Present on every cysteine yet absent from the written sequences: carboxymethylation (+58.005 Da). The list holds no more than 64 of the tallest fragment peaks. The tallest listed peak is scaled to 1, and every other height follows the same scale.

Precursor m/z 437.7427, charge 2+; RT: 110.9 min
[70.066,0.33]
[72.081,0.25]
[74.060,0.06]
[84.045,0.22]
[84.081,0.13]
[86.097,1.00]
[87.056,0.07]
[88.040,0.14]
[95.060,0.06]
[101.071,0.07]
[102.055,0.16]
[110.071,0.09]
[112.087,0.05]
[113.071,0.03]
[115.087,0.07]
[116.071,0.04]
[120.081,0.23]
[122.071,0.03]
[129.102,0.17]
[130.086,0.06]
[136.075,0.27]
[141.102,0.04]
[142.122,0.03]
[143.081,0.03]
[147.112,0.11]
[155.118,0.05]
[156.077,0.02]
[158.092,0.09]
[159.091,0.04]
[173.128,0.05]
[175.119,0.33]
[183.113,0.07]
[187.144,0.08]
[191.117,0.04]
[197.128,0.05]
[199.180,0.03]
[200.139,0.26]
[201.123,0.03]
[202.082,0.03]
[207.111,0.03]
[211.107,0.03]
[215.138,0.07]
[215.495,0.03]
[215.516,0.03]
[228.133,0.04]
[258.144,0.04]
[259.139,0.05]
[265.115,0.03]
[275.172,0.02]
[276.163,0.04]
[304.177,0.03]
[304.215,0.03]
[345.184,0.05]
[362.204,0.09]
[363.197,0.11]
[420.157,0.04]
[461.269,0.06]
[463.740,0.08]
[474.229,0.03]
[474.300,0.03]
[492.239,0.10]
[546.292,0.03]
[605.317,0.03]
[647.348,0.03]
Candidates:
  NLWVSQK (0.98)
Elemental formula: C40H63N11O11; Monoisotopic mass: 873.4709 Da; Error: -0.0 ppm; Matched intensity: 44%; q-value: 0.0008; Measured neutral mass: 873.471 Da; Residues whose order the peaks leave open: N1-L2
Labelled peaks: 72.081 immonium V | 84.045 immonium Q-NH3 | 84.081 immonium K-NH3 | 86.097 immonium L/I | 87.056 a1 | 101.071 immonium Q | 129.102 y1-H2O | 130.086 y1-NH3 | 147.112 y1 | 159.091 immonium W | 200.139 a2 | 211.107 b2-NH3 | 228.133 b2 | 258.144 y2-NH3 | 275.172 y2 | 362.204 y3 | 461.269 y4 | 647.348 y5

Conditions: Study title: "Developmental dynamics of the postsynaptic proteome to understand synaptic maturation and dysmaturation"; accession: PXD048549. The study covers Callithrix jacchus and Mus musculus. Sample conditions: health: normal; time: adult; extract: postsynaptic density fraction. The peptides come from proteins digested with trypsin. Tandem mass spectra were obtained on Q Exactive HF-X by means of HCD fragmentation.